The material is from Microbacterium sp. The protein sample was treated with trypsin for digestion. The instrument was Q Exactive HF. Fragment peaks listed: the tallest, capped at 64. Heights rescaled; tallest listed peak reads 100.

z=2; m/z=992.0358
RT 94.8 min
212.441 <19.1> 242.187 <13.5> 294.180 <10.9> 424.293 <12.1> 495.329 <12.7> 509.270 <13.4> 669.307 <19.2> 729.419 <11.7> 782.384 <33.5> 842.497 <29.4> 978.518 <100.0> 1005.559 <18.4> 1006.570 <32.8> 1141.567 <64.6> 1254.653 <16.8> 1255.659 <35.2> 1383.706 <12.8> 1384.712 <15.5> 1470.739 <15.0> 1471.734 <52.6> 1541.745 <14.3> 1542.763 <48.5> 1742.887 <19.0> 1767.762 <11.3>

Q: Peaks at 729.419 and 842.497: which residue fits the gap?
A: The gap comes to 113.078. The residue that fits is leucine or isoleucine (L/I), residue mass 113.084.

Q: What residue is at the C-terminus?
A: K, that is, lysine.

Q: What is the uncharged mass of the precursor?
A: Mass (neutral) 1982.057 Da, computed as (m/z − 1.00728) × 2.

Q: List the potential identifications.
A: KLTVASEIYPVLC(+57.02)GSAFK - very high, 99%

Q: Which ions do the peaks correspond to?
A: 242.187 (b2); 294.180 (y2); 424.293 (b4-H2O); 495.329 (b5-H2O); 509.270 (y5); 669.307 (y6); 729.419 (b7); 782.384 (y7); 842.497 (b8); 978.518 (y9); 1005.559 (b9); 1141.567 (y10); 1254.653 (y11); 1383.706 (y12); 1384.712 (y12 iso1); 1470.739 (y13); 1541.745 (y14)

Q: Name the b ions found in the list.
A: b2, b7, b8 and b9.

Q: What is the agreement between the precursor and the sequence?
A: Taking 992.0346 as the calculated m/z, the error equals +1.2 ppm.

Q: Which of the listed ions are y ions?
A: y2, y5, y6, y7, y9, y10, y11, y12, y13 and y14.